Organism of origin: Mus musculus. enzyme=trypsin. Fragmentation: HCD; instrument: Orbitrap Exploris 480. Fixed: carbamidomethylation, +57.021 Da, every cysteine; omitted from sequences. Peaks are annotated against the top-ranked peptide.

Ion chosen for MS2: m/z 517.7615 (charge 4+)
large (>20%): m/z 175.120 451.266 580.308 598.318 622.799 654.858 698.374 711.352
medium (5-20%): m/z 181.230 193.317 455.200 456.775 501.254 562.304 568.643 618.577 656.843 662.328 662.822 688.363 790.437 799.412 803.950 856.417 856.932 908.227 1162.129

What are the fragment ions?
175.120 is y1; 451.266 is y3; 562.304 is y4-H2O; 580.308 is y4; 598.318 is y9++; 622.799 is b11++; 654.858 is y10++; 698.374 is y11++; 711.352 is y5; 856.417 is y14++

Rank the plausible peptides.
NNKDSNSLTRNIMEYLR (99%)